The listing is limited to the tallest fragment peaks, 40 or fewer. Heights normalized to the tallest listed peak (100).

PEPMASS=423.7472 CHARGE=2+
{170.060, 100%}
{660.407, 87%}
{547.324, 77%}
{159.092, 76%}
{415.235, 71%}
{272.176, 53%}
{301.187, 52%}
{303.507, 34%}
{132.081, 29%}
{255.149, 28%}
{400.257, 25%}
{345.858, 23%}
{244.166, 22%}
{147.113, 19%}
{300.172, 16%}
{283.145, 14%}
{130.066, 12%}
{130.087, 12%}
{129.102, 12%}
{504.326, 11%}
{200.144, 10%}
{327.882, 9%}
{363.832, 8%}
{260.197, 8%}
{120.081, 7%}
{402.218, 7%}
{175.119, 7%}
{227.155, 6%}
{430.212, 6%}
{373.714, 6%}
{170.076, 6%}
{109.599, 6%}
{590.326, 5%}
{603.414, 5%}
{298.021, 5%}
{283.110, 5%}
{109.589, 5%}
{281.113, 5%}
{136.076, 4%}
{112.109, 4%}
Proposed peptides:
1. WLFVGPK (confident, 99%)
Modified residues: none
Molecular formula: C44H63N9O8
Error: -0.1 ppm
Matched intensity: 59%
Backbone bonds with an ion: 6 of 6
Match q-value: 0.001
Matched peaks:
147.113	y1
244.166	y2
301.187	y3
400.257	y4
547.324	y5
660.407	y6
300.172	b2
129.102	y1-H2O
130.087	y1-NH3
272.176	a2
415.235	p-NH3^2+
120.081	imm(F)
159.092	imm(W)

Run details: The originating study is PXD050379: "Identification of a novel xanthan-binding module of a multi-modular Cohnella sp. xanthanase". The material is from Cohnella sp. Sample details: strain: 56 VKM B-36720; genome: JAZDQE000000000; material: culture supernatant (secretome); extract: in-gel tryptic digest. For digestion, trypsin was used. The peptide ions were fragmented by HCD; the mass spectrometer was Q Exactive HF.